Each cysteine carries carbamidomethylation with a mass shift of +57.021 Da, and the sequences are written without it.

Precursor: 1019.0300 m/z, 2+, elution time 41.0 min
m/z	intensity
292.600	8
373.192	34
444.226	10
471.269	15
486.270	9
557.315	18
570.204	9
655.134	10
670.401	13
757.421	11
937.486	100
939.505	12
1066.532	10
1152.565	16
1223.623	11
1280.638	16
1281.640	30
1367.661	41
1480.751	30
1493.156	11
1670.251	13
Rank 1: MIQLALSGASQPGPSGAPAQR (probable, 90%)
Modified residues: none
Elemental formula: C86H145N27O28S
Precursor error: -0.9 ppm
Intensity explained: 74%
Backbone bonds with an ion: 9 of 20
Protein: Reticulophagy regulator 3 (RETREG3, Q86VR2)
Residues: 405-425
Taxon: Homo sapiens
Observed mass: 2036.045 Da
Residues whose order the peaks leave open: M1-Q3, S10-Q11, P12-A17, P18-R21
Interpreted peaks: 937.49 y10; 1367.66 y15; 373.19 b3; 1480.75 y16; 557.32 b5; 1280.64 y14; 1152.57 y12; 471.27 y4; 670.40 b6; 1223.62 y13; 757.42 b7; 486.27 b4

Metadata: Species of origin: Homo sapiens. Fragmentation used: HCD.